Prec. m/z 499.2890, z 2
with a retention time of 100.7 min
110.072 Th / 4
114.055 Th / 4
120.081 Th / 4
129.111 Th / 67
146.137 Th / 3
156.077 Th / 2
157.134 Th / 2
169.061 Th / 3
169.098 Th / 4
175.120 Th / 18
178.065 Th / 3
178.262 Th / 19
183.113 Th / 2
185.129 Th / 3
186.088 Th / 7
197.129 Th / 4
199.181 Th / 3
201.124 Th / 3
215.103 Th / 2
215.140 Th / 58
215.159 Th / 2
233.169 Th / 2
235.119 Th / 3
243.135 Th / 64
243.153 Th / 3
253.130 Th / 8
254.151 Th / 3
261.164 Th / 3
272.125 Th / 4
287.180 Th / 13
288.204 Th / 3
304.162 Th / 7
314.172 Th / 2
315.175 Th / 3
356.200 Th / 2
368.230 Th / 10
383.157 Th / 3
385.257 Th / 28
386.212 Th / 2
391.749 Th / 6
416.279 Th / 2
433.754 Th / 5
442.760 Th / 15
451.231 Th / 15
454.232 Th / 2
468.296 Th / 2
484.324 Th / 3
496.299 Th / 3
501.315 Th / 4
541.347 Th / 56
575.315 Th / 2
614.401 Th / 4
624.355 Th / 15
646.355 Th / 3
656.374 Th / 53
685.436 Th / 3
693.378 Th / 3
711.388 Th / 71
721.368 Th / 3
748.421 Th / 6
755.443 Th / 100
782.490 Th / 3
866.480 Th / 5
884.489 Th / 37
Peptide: IEVDGVPIR (0.99)
Modifications: none; Chemical formula: C44H76N12O14; Monoisotopic mass: 996.5604 Da; Error: +3.1 ppm; Intensity explained: 56%; Backbone bonds with an ion: 8 of 8; Protein: Pseudouridine synthase (rluB, Q2KBZ0); Protein positions: 98-106; Observed mass: 996.563 Da; Residues whose order the peaks leave open: none
Assignments: 175.12: y1, 197.13: internal VP, 215.10: internal VD, 215.14: a2, 243.14: b2, 254.15: internal GVP, 272.13: internal VDG, 288.20: y2, 368.23: y3-NH3, 385.26: y3, 484.32: y4, 541.35: y5, 656.37: y6, 755.44: y7, 866.48: y8-H2O, 884.49: y8

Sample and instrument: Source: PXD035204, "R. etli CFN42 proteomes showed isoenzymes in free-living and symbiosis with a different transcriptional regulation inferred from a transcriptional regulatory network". The sample under study is from Rhizobium etli CFN 42. Cells lysed in urea/CHAPS, reduced, alkylated with IAA, ethanol-precipitated, lysines chemically acetylated, trypsin-digested, SDC removed; nano-LC-MS/MS on Orbitrap, MaxQuant label-free identification. Experimental condition: strain: CFN42; material: free-living cells; setting: free-living culture; time: 6 h growth; medium: minimal medium with ammonium chloride and succinate. Digested with trypsin. The spectra come from LTQ, and fragmentation was by HCD.